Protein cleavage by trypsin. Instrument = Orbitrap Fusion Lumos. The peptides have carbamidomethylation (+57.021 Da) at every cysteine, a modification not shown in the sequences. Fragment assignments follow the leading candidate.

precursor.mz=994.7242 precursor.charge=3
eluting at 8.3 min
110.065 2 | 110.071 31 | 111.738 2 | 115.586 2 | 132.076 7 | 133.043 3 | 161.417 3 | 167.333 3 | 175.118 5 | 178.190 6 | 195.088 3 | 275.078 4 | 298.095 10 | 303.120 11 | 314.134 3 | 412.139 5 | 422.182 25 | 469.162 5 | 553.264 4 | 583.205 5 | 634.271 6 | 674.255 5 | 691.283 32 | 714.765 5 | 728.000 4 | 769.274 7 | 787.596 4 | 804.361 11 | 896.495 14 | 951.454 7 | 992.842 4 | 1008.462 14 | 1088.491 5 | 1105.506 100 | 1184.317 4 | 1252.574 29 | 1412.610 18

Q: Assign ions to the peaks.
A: 175.118 (y1 +R), 422.182 (y3 +CS), 634.271 (y5 +PD), 691.283 (y6 +G), 804.361 (y7 +L), 951.454 (y8 +F), 1008.462 (y9 +G), 1105.506 (y10 +P), 553.264 (y10^2+), 1252.574 (y11 +F), 1412.610 (y12 +C), 275.078 (b2 +NC), 412.139 (b3 +H), 469.162 (b4 +G), 583.205 (b5 +N), 769.274 (b7 +GE), 674.255 (y6-17), 1088.491 (y10-17), 195.088 (int(HG)), 298.095 (int(CH)), 110.071 (imm(H)), 133.043 (imm(C(cam)))

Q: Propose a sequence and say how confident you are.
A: NCHGNGECVSGTCHCFPGFLGPDCSR
Confidence in the match: almost certain
Alternatives: nothing close